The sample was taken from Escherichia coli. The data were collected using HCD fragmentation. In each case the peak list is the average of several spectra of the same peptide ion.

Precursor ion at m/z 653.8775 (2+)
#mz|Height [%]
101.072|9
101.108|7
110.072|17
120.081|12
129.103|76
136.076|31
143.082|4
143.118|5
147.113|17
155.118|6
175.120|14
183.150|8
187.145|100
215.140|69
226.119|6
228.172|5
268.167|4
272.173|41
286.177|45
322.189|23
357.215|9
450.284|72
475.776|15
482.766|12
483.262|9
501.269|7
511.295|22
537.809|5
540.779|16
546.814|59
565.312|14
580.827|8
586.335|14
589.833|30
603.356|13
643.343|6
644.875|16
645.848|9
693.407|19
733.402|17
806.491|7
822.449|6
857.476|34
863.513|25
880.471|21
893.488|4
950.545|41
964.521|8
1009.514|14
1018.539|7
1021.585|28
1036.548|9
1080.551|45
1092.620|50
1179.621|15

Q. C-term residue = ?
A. Lysine (K).

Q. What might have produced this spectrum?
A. TLAASGIKDFRK
Est. probability: 99%

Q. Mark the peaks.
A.
mz,ion
101.11,imm. K
120.08,imm. F
129.10,y1-18
143.08,internal AA
147.11,y1
187.15,a2
215.14,b2
268.17,b3-18
286.18,b3
357.22,b4
450.28,y3
475.78,y8^2+
483.26,b6-18
501.27,b6
511.30,y9^2+
537.81,y10-18^2+
546.81,y10^2+
565.31,y4
580.83,b11^2+
603.36,y11^2+
644.88,precursor-18^2+
693.41,y5
806.49,y6
857.48,b9
863.51,y7
950.55,y8
1021.59,y9
1092.62,y10

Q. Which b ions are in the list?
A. b2, b3, b4, b6, b9 and b11.

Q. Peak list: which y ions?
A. y1, y3, y4, y5, y6, y7, y8, y9, y10 and y11.